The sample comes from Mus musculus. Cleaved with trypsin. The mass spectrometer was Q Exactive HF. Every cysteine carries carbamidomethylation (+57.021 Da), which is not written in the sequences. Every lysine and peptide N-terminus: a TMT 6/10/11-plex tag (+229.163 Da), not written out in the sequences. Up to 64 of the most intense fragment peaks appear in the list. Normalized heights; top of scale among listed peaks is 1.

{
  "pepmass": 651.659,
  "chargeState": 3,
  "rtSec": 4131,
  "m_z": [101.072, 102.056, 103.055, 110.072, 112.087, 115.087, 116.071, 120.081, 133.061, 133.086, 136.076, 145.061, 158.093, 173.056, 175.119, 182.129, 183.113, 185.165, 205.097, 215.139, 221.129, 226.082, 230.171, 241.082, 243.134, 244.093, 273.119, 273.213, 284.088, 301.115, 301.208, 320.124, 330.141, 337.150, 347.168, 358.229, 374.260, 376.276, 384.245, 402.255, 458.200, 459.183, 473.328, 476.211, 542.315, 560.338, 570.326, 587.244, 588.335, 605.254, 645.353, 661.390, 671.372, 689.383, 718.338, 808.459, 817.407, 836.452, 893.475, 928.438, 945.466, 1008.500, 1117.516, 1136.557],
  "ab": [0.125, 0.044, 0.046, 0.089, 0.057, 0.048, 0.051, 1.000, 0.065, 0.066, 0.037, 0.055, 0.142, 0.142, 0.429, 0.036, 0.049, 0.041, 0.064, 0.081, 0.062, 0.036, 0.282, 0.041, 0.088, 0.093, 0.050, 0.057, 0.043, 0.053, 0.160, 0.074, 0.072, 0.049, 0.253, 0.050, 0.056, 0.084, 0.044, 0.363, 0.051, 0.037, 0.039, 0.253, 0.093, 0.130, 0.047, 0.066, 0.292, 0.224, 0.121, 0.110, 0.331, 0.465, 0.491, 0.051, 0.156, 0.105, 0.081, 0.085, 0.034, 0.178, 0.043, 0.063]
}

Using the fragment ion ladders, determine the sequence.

The precursor ion at m/z 651.659 carries charge 3+, so its neutral mass is 1951.955 Da.

Reading the y ions from the C-terminus, with water plus a proton (19.018) as the start:
y1 175.119: +156.101 = R
y3 347.168: +172.049 = a gap (could be D + G, in either order)
y4 476.211: +129.043 = E
y5 605.254: +129.043 = E
y6 718.338: +113.084 = L/I
y7 817.407: +99.069 = V
y8 945.466: +128.059 = Q
y10 1117.516: +172.050 = a gap (could be D + G, in either order)
End of the y ladder to MH+: 835.45 = a gap that this step does not resolve

b series | from N-terminus | start H+ (1.007):
b1 301.208: +300.201 = A with the terminal +229.16
b2 402.255: +101.047 = T
b3 588.335: +186.080 = W
b4 689.383: +101.048 = T
b5 836.452: +147.069 = F
b6 893.475: +57.023 = G
b7 1008.500: +115.025 = D
b8 1136.557: +128.057 = Q

These steps get as far as ATWTFGDQVLEE<172.049>R, leaving the gaps open. L = Leu or Ile.

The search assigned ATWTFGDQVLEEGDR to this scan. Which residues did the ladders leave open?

The gap of 172.049 is GD, calculated 172.048.
Peptide mass: 1951.948 Da (calculated).

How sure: 99%
Annotated peaks: 101.07 = imm. Q | 102.06 = imm. E | 112.09 = imm. R-NH3 | 120.08 = imm. F | 145.06 = int GD-CO | 158.09 = y1-NH3 | 173.06 = int GD | 175.12 = y1 | 205.10 = int FG | 215.14 = int LE-CO | 230.17 = tag ion | 243.13 = int LE | 244.09 = int DQ | 273.12 = y2-NH3 | 273.21 = a1 | 301.12 = int GDQ | 301.21 = b1 | 320.12 = int FGD | 330.14 = y3-NH3 | 347.17 = y3 | 374.26 = a2 | 384.25 = b2-H2O | 402.26 = b2 | 458.20 = y4-H2O | 459.18 = y4-NH3 | 476.21 = y4 | 560.34 = a3 | 570.33 = b3-H2O | 587.24 = y5-H2O | 588.34 = b3 | 605.25 = y5 | 661.39 = a4 | 671.37 = b4-H2O | 689.38 = b4 | 718.34 = y6 | 808.46 = a5 | 817.41 = y7 | 836.45 = b5 | 893.48 = b6 | 928.44 = y8-NH3 | 945.47 = y8 | 1008.50 = b7 | 1117.52 = y10 | 1136.56 = b8